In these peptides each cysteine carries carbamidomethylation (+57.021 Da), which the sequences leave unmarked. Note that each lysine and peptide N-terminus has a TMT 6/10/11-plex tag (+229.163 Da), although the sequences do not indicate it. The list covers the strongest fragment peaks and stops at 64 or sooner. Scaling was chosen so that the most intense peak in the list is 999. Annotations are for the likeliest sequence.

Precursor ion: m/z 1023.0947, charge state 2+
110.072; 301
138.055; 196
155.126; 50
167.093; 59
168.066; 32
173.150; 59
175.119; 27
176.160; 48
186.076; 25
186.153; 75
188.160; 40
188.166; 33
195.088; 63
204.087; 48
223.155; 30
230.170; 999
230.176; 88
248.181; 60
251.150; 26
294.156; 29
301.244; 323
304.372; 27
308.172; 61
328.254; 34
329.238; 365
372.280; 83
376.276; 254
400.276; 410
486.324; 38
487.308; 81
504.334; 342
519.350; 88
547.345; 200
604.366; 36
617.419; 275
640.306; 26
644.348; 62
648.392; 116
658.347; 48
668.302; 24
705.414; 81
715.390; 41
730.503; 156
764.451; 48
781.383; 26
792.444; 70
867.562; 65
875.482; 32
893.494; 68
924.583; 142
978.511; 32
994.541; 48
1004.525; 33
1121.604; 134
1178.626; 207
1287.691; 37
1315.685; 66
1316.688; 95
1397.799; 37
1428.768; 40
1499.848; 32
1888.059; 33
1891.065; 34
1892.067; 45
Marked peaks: 230.170 whole tag | 400.276 b2 | 329.238 b1 | 504.334 y2 | 301.244 a1 | 110.072 immonium H | 617.419 y3 | 376.276 y1 | 1178.626 b10 | 547.345 b3 | 730.503 y4 | 924.583 y6 | 1121.604 b9 | 648.392 b4 | 1316.688 b11 isotope | 519.350 a3 | 372.280 a2 | 487.308 y2-NH3 | 705.414 b5 | 792.444 b6 | 893.494 b7 | 1315.685 b11 | 867.562 y5 | 195.088 int. GH | 308.172 int. GHL | 167.093 int. GH-CO | 764.451 a6 | 658.347 b11 2+ | 1428.768 b12 | 486.324 y2-H2O | 1287.691 a11 | 1397.799 y11 | 1004.525 b8-H2O | 875.482 b7-H2O | 223.155 int. HL-CO | 294.156 int. VGH | 251.150 int. HL
ID: VAFTGSTEVGHLIQK
Conf.: 0.99
Modified residues: only the fixed ones
Elemental formula: C87[13C]8H155N21[15N]2O26
Precursor error: +1.3 ppm
Backbone bonds with an ion: 13 of 14
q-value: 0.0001
Source protein: Aldehyde dehydrogenase X, mitochondrial (ALDH1B1, P30837)
Measured neutral mass: 2044.175 Da
Order taken from the database: E8-V9

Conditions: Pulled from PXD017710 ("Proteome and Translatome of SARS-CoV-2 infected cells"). The material is from Homo sapiens. Sample conditions: run type: fraction series; material: cells; fraction: 8. Proteins were proteolysed with trypsin. Fragmentation: HCD; instrument: Q Exactive HF.